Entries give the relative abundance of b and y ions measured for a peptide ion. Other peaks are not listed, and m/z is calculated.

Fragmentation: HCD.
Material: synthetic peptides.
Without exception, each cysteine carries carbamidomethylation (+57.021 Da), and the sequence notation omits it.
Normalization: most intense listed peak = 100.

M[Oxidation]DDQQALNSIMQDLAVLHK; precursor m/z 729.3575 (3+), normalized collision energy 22
147.113 [25] y1,
263.070 [40] b2,
284.172 [24] y2,
378.097 [24] b3,
462.269 [27] y8(2+),
506.155 [24] b4,
527.789 [31] y9(2+),
634.214 [23] b5,
684.869 [30] y12(2+),
705.251 [28] b6,
741.411 [23] y13(2+),
776.929 [100] y14(2+),
795.472 [24] y7,
840.959 [35] y15(2+),
904.988 [39] y16(2+),
923.531 [50] y8,
962.501 [60] y17(2+),
1020.015 [25] y18(2+),
1020.480 [40] b18(2+),
1054.571 [69] y9

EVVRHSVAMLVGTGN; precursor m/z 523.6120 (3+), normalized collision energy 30
133.061 [67] y1,
190.082 [30] y2,
229.118 [28] b2,
291.130 [5] y3,
311.177 [2] b5(2+),
348.151 [4] y4,
354.693 [5] b6(2+),
404.227 [10] b7(2+),
439.746 [62] b8(2+),
505.266 [100] b9(2+),
561.808 [76] b10(2+),
611.342 [19] b11(2+),
621.347 [3] b5,
639.853 [17] b12(2+),
690.377 [3] b13(2+),
691.344 [2] y7,
718.888 [2] b14(2+),
720.393 [3] y14(2+),
807.447 [3] b7,
861.450 [2] y9,
878.484 [7] b8,
1009.525 [14] b9,
1122.609 [9] b10

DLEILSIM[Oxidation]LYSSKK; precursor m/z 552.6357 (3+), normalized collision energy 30
147.113 [50] y1,
229.118 [72] b2,
358.161 [26] b3,
436.731 [8] y7(2+),
449.272 [13] y4,
493.273 [26] y8(2+),
536.789 [51] y9(2+),
593.331 [100] y10(2+),
612.335 [25] y5,
649.873 [55] y11(2+),
714.394 [81] y12(2+),
725.419 [23] y6,
872.455 [40] y7,
931.480 [35] b8,
985.539 [11] y8,
1044.565 [37] b9,
1072.571 [50] y9,
1185.655 [11] y10

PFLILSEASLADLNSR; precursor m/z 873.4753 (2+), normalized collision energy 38
175.119 [19] y1,
245.128 [100] b2,
262.151 [3] y2,
358.213 [70] b3,
376.194 [4] y3,
471.297 [14] b4,
489.278 [36] y4,
604.305 [6] y5,
675.342 [7] y6,
788.426 [4] y7,
875.458 [10] y8,
946.495 [21] y9,
1075.538 [12] y10,
1162.570 [37] y11,
1257.672 [4] b12,
1275.654 [29] y12,
1388.738 [14] y13,
1501.822 [6] y14

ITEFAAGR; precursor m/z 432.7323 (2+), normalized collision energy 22
175.119 [1] y1,
187.611 [1] y4(2+),
215.139 [39] b2,
232.140 [6] y2,
261.145 [1] y5(2+),
303.178 [10] y3,
325.666 [2] y6(2+),
344.182 [5] b3,
374.215 [20] y4,
376.190 [9] y7(2+),
491.250 [2] b4,
521.283 [44] y5,
562.287 [1] b5,
633.324 [1] b6,
650.326 [100] y6,
690.346 [1] b7,
751.373 [51] y7

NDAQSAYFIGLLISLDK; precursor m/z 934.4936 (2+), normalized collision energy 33
147.113 [13] y1,
230.077 [100] b2,
262.140 [34] y2,
301.114 [72] b3,
375.224 [14] y3,
429.173 [11] b4,
462.256 [80] y4,
516.205 [4] b5,
575.340 [39] y5,
587.242 [4] b6,
688.424 [28] y6,
801.508 [9] y7,
858.529 [57] y8,
971.614 [34] y9,
1118.682 [39] y10,
1281.745 [31] y11,
1352.782 [12] y12,
1439.814 [18] y13,
1567.873 [4] y14

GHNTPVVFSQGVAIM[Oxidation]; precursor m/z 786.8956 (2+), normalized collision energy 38
166.053 [100] y1,
195.088 [22] b2,
279.137 [39] y2,
309.131 [14] b3,
350.174 [7] y3,
410.178 [26] b4,
426.722 [4] b8(2+),
449.243 [1] y4,
470.238 [2] b9(2+),
507.231 [2] b5,
562.778 [8] b11(2+),
606.299 [11] b6,
634.323 [1] y6,
705.368 [18] b7,
852.436 [9] b8,
939.468 [3] b9,
1067.527 [2] b10,
1124.548 [9] b11,
1223.617 [3] b12,
1294.654 [3] b13

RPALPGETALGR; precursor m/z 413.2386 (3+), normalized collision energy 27
173.116 [1] y3(2+),
175.119 [5] y1,
208.634 [2] y4(2+),
232.140 [19] y2,
254.161 [2] b2,
259.158 [6] y5(2+),
268.171 [4] b5(2+),
296.682 [2] b6(2+),
325.198 [22] b3,
345.224 [44] y3,
361.203 [4] b7(2+),
400.717 [24] y8(2+),
411.727 [5] b8(2+),
416.262 [40] y4,
438.282 [100] b4,
447.246 [1] b9(2+),
517.309 [48] y5,
592.357 [28] b6,
646.352 [10] y6,
703.373 [24] y7,
721.399 [33] b7,
800.426 [7] y8,
822.447 [4] b8,
893.484 [5] b9

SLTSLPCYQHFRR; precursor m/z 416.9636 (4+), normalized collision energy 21
175.119 [3] y1,
201.123 [18] b2,
302.171 [2] b3,
372.207 [4] y5(2+),
388.522 [40] y8(3+),
426.217 [8] y9(3+),
453.738 [15] y6(2+),
488.910 [7] y11(3+),
502.287 [3] b5,
533.754 [14] y7(2+),
582.280 [100] y8(2+),
638.822 [17] y9(2+),
682.338 [10] y10(2+)

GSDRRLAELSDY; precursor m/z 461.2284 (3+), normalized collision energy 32
182.081 [55] y1,
286.649 [3] b5(2+),
297.108 [6] y2,
343.191 [1] b6(2+),
378.709 [4] b7(2+),
443.230 [53] b8(2+),
499.773 [17] b9(2+),
543.289 [21] b10(2+),
600.802 [100] b11(2+)

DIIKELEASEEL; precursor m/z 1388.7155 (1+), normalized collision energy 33
229.118 [58] b2,
261.145 [2] y2,
342.202 [41] b3,
390.187 [1] y3,
470.297 [15] b4,
477.219 [2] y4,
548.256 [2] y5,
599.340 [100] b5,
712.424 [52] b6,
790.383 [2] y7,
841.467 [33] b7,
912.504 [23] b8,
919.425 [2] y8,
999.536 [11] b9,
1047.520 [16] y9,
1128.578 [11] b10,
1160.604 [5] y10,
1257.621 [12] b11,
1273.689 [3] y11

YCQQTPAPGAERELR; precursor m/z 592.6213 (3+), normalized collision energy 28
175.119 [3] y1,
288.203 [11] y2,
324.101 [29] b2,
452.160 [6] b3,
464.254 [10] y8(2+),
499.773 [3] y9(2+),
548.299 [85] y10(2+),
573.347 [1] y4,
580.218 [4] b4,
598.823 [50] y11(2+),
662.852 [52] y12(2+),
681.266 [4] b5,
726.881 [100] y13(2+),
806.897 [11] y14(2+),
927.501 [1] y8,
1095.591 [1] y10